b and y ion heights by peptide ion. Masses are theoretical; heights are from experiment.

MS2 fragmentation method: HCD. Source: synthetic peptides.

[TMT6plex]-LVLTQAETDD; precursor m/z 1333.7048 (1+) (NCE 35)
442.323	100.0 <b2+>
343.254	96.0 <b1+>
555.407	57.0 <b3+>
656.454	31.0 <b4+>
784.513	26.0 <b5+>
855.550	15.0 <b6+>
984.593	8.0 <b7+>
350.119	2.0 <y3+>
1200.667	2.0 <b9+>
249.072	1.0 <y2+>
1085.640	1.0 <b8+>

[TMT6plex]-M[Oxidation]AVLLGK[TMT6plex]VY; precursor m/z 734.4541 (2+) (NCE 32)
695.429	100.0 <y4+>
921.597	64.0 <y6+>
643.917	59.0 <b8++>
808.513	57.0 <y5+>
1091.703	53.0 <y8+>
594.383	47.0 <b7++>
1020.665	34.0 <y7+>
547.311	32.0 <b3+>
660.395	27.0 <b4+>
377.206	24.0 <b1+>
448.243	20.0 <b2+>
773.479	20.0 <b5+>
638.407	14.0 <y3+>
830.501	3.0 <b6+>

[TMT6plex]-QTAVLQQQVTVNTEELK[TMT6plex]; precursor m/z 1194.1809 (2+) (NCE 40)
530.314	100.0 <b3+>
629.382	74.0 <b4+>
376.276	45.0 <y1+>
459.276	44.0 <b2+>
742.466	44.0 <b5+>
358.229	43.0 <b1+>
489.360	25.0 <y2+>
870.525	25.0 <b6+>
618.402	21.0 <y3+>
962.536	16.0 <y6+>
1162.652	16.0 <y8+>
1126.642	11.0 <b8+>
848.493	10.0 <y5+>
747.445	9.0 <y4+>
998.583	9.0 <b7+>
1225.710	6.0 <b9+>
1061.604	5.0 <y7+>

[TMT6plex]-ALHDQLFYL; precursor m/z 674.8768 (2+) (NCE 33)
397.722	100.0 <b5++>
454.264	72.0 <b6++>
527.798	15.0 <b7++>
666.377	9.0 <b4+>
333.692	8.0 <b4++>
295.165	7.0 <y2+>
794.436	5.0 <b5+>
551.350	4.0 <b3+>
907.520	4.0 <b6+>
414.291	3.0 <b2+>
1054.588	3.0 <b7+>
609.329	2.0 <b8++>

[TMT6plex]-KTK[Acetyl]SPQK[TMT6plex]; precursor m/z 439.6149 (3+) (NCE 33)
601.387	100.0 <y3+>
301.197	97.0 <y3++>
376.276	85.0 <y1+>
504.334	33.0 <y2+>
716.450	28.0 <b4+>
688.419	26.0 <y4+>
459.313	23.0 <b2+>
358.729	19.0 <b4++>
629.418	19.0 <b3+>
315.213	8.0 <b3++>
344.713	8.0 <y4++>
407.255	8.0 <b5++>
252.671	2.0 <y2++>

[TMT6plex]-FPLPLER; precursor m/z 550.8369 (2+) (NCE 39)
724.435	100.0 <y6+>
175.119	91.0 <y1+>
587.375	87.0 <b3+>
377.239	86.0 <b1+>
514.298	23.0 <y4+>
926.555	13.0 <b6+>
474.291	12.0 <b2+>
797.512	12.0 <b5+>
304.162	4.0 <y2+>
627.382	4.0 <y5+>
684.428	3.0 <b4+>
417.246	1.0 <y3+>

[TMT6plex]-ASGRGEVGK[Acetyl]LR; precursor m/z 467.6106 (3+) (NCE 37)
557.314	100.0 <b9++>
515.330	97.0 <y4+>
175.119	66.0 <y1+>
614.398	45.0 <y5+>
800.462	35.0 <y7+>
394.217	26.0 <b6++>
472.262	26.0 <b8++>
301.185	25.0 <b4++>
445.261	21.0 <b3+>
550.812	16.0 <y10++>
388.239	13.0 <b2+>
288.203	11.0 <y2+>
743.441	10.0 <y6+>
307.703	8.0 <y5++>
458.309	7.0 <y3+>
943.516	5.0 <b8+>
329.695	4.0 <b5++>

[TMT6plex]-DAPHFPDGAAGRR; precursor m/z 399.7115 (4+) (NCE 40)
416.234	100.0 <b2+>
175.119	47.0 <y1+>
294.172	40.0 <y6++>
345.197	38.0 <b1+>
513.287	35.0 <b3+>
388.242	26.0 <y3+>
351.686	12.0 <y7++>
400.212	8.0 <y8++>
587.337	6.0 <y6+>
650.346	6.0 <b4+>
325.677	5.0 <b4++>
265.662	3.0 <y5++>
702.364	3.0 <y7+>
459.279	2.0 <y4+>
230.143	1.0 <y4++>
331.220	1.0 <y2+>
473.746	1.0 <y9++>

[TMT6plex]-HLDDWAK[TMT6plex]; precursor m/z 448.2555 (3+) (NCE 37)
447.313	100.0 <y2+>
376.276	72.0 <y1+>
367.229	64.0 <b1+>
710.367	45.0 <b4+>
298.174	35.0 <b3++>
355.687	29.0 <b4++>
595.340	18.0 <b3+>
480.313	11.0 <b2+>
633.392	10.0 <y3+>
184.118	6.0 <b1++>
748.419	4.0 <y4+>
240.660	3.0 <b2++>
484.245	2.0 <b6++>
448.727	1.0 <b5++>
863.446	1.0 <y5+>